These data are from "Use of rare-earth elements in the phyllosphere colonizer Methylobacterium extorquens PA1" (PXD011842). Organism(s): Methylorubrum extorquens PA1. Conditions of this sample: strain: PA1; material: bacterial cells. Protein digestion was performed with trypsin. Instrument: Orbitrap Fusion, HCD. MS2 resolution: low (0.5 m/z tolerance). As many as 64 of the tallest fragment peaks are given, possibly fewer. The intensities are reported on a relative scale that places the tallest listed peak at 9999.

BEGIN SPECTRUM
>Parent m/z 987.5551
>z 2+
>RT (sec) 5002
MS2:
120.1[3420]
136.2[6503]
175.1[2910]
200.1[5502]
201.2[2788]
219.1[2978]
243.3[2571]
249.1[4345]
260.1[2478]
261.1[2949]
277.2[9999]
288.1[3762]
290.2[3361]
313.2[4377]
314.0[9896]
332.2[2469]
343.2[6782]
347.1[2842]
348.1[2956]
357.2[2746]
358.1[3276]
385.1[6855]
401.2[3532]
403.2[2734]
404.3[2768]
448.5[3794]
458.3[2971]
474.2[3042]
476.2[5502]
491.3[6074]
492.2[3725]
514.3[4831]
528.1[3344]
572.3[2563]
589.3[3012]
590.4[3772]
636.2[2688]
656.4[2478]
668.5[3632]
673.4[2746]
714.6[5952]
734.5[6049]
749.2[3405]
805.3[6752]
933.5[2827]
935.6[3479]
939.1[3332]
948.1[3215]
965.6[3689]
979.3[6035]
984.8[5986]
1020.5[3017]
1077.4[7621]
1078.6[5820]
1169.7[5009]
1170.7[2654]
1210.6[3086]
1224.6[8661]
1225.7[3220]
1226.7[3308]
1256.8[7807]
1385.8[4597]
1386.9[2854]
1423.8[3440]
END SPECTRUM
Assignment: YIAQLESGQGNVSIILLR
Reliability: 99%
Lower-ranked matches: none
Mods: none; Molecular formula: C88H148N24O27; Precursor mass error: +0.5 ppm; Share of listed intensity explained: 33%; Cleavages seen: 12 of 17; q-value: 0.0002; From protein: Shikimate kinase (aroK, A0A2N9ASR7); Position in protein: 59-76; Residues the ladder does not order: Y1-I2, G8-Q9, G10-V12, S13-I14
Identified fragments:
ion	m/z
y1	175.1
a2	249.1
b2-NH3	260.1
b2	277.2
y2	288.1
b3	348.1
y3	401.2
b4-H2O	458.3
b4	476.2
y4	514.3
b5-NH3	572.3
b5	589.3
y6	714.6
b7	805.3
y9	984.8
y11	1169.7
y11 iso1	1170.7
y12	1256.8
y13	1385.8
y13 iso1	1386.9